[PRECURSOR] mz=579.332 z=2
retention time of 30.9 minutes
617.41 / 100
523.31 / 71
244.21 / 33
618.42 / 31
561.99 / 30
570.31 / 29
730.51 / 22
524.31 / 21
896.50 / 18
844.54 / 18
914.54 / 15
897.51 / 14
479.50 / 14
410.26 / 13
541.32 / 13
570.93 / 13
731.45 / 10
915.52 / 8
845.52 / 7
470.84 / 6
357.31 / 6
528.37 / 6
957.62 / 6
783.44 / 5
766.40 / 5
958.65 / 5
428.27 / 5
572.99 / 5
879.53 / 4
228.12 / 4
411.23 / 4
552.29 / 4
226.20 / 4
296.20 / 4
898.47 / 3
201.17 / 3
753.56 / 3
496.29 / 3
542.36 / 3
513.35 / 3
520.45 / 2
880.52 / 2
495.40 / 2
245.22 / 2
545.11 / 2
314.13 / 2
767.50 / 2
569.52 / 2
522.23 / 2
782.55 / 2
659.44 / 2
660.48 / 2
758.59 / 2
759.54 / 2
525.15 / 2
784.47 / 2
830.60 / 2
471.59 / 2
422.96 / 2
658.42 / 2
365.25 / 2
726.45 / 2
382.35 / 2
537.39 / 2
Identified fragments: y_2 +PK 244.21; y_3 +L 357.31; y_4 +Y 520.45; y_5 +P 617.41; y_6 +L 730.51; y_7 +N 844.54; y_8 +L 957.62; y_8(2+) 479.50; b_2 +EA 201.17; b_3 +L 314.13; b_4 +N 428.27; b_5 +L 541.32; b_8 +PYL 914.54; y_2-H2O 226.20; b_3-H2O 296.20; b_4-H2O 410.26; b_5-H2O 523.31; b_7-H2O 783.44; b_8-H2O 896.50; a_5 513.35; p-H2O(2+) 570.31; b_5 isotope 542.36; y_5 isotope 618.42; y_6 isotope 731.45; y_7 isotope 845.52; b_8 isotope 915.52
Interpretation: EALNLPYLPK
Estimated confidence: 99%
Modifications: none | Chemical formula: C55H88N12O15 | Monoisotopic mass: 1156.6492 Da | Bond coverage: 7 of 9 | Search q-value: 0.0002 | Observed mass: 1156.649 Da | Order not fixed by the main ion series: E1-A2, P9-K10

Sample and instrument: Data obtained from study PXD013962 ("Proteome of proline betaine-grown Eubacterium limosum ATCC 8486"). This one is from Eubacterium limosum. The study asks which enzymes let the human gut acetogen Eubacterium limosum demethylate proline betaine to N-methyl proline. Cells grown on defined medium with proline betaine were profiled by proteomics, and the proteomes were compared with lactate-grown cells to find the proline betaine:tetrahydrofolate methyltransferase system. Protein digestion was performed with trypsin. Analysis was carried out on Orbitrap Fusion. Expect fragment mass errors of up to 0.5 m/z.